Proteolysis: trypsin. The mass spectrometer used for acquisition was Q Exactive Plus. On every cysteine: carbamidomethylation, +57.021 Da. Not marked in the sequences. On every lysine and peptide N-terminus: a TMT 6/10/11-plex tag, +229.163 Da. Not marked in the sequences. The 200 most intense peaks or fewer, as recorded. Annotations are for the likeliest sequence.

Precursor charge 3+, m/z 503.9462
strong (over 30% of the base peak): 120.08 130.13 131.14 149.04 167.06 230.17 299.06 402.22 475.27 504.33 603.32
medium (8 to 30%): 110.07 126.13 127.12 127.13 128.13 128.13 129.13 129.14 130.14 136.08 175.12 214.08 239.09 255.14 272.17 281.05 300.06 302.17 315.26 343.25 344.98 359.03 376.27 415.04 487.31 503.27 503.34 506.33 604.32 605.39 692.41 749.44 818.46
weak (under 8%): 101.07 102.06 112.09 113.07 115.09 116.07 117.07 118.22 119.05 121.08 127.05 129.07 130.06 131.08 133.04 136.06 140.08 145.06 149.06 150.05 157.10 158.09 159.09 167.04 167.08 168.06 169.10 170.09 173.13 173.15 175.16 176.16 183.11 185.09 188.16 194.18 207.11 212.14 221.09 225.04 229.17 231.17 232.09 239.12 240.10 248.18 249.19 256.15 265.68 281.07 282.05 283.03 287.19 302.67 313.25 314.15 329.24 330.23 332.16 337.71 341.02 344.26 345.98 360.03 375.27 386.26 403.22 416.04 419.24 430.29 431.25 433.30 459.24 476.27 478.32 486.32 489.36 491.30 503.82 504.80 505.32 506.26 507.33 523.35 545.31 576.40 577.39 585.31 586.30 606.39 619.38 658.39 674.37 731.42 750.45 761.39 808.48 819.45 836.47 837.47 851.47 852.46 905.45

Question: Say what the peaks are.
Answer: y(1)+ +R at 175.12, y(2)+ +P at 272.17, y(3)+ +F at 419.24, y(5)+ +PS at 603.32, y(5)++ at 302.17, y(6)+ +A at 674.37, y(7)+ +S at 761.39, y(9)+ +SG at 905.45, b(1)+ +I at 343.25, b(3)+ +YV at 605.39, b(4)+ +S at 692.41, b(5)+ +G at 749.44, b(6)+ +S at 836.47, y(1)-NH3+ at 158.09, y(2)-NH3+ at 255.14, y(3)-NH3+ at 402.22, y(5)-H2O+ at 585.31, y(5)-NH3+ at 586.30, b(5)-H2O+ at 731.42, b(6)-H2O+ at 818.46, a(1)+ at 315.26, a(2)+ at 478.32, a(3)+ at 577.39, a(6)+ at 808.48, int. SGS-H2O at 214.08, int. SGS at 232.09, int. PSF-H2O at 314.15, int. PSF at 332.16, immonium R-NH3 at 112.09, immonium F at 120.08, immonium Y at 136.08, whole tag at 230.17, reporter ion at 126.13, reporter ion at 127.12, reporter ion at 127.13, reporter ion at 128.13, reporter ion at 128.13, reporter ion at 129.13, reporter ion at 129.14, reporter ion at 130.13, reporter ion at 130.14, reporter ion at 131.14, immonium F 13C at 121.08, whole tag 13C at 231.17, y(2)-NH3+ 13C at 256.15, y(5)++ 13C at 302.67, b(1)+ 13C at 344.26, y(3)-NH3+ 13C at 403.22, y(5)+ 13C at 604.32, b(3)+ 13C at 606.39, b(5)+ 13C at 750.45, b(6)+ 13C at 837.47

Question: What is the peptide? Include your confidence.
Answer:
1) IYVSGSAPSFPR	secure, 99%

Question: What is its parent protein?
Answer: Vitronectin (VTN, Q3ZBS7), residues 350 to 361.

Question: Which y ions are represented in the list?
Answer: y1, y2, y3, y5, y6, y7 and y9.

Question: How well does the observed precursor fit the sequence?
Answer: The deviation from the calculated m/z of 503.9469 is -1.5 ppm.